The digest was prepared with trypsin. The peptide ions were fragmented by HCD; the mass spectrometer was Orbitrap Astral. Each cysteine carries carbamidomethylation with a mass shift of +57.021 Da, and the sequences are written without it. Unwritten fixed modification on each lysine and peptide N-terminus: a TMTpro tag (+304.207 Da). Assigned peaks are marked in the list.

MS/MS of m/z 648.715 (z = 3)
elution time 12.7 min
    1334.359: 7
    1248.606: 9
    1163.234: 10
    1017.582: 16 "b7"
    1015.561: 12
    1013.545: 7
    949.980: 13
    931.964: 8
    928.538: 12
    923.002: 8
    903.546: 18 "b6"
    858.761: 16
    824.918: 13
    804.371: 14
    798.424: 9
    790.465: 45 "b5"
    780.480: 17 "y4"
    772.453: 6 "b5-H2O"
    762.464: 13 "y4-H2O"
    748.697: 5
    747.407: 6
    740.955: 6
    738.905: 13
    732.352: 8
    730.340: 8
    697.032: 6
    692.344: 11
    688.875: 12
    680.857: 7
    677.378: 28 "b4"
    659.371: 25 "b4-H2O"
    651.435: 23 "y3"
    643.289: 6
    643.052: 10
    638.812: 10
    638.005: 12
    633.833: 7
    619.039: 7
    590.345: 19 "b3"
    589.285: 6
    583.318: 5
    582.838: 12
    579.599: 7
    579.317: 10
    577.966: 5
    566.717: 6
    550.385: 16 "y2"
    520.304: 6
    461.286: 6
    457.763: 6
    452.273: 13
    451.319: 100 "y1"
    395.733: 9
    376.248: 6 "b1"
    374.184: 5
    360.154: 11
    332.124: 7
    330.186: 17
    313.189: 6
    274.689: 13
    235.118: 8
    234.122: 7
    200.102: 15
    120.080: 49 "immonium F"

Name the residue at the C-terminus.
Lysine (K).

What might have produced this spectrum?
1) AVDSLLNFETVK (0.99)

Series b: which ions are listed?
b1, b3, b4, b5, b6 and b7.

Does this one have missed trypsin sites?
It has none.

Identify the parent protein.
ATP-binding cassette sub-family B member 6 (ABCB6, Q9NP58), residues 453 to 464.